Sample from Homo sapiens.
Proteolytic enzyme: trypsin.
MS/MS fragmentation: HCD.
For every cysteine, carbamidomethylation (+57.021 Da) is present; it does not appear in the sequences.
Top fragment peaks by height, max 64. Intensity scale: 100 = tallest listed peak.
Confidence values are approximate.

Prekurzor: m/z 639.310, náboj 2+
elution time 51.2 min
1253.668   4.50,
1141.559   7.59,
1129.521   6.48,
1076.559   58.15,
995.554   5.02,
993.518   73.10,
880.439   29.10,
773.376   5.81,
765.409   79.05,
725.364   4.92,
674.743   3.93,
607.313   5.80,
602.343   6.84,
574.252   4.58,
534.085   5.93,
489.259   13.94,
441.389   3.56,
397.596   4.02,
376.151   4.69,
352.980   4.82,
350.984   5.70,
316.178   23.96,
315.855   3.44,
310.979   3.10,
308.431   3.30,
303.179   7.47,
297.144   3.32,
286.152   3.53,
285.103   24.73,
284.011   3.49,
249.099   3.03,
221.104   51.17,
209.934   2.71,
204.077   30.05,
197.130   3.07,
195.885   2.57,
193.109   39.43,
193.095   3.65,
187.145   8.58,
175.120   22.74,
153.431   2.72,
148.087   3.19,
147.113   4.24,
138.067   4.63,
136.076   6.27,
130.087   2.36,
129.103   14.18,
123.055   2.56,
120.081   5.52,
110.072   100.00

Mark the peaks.
110.072 is imm(H); 136.076 is imm(Y); 175.120 is y1; 221.104 is b2-CH4SO; 285.103 is b2; 286.152 is y2-NH3; 303.179 is y2; 489.259 is y3; 602.343 is y4; 607.313 is precursor-CH4SO(2+); 725.364 is b6-CH4SO; 765.409 is y5; 880.439 is y6; 993.518 is y7; 1076.559 is y8-CH4SO

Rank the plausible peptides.
HM[+15.9949]LDYLWQR
Probability: 99%

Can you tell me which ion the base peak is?
For m/z 110.072, the assignment is imm(H): the immonium ion of histidine.

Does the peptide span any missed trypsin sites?
No site was missed.

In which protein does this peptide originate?
Engulfment and cell motility protein 3 (ELMO3, Q96BJ8), residues 249 to 257.

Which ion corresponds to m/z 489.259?
m/z 489.259 is assigned as y3, that is, the last 3 residues (WQR), charge 1+.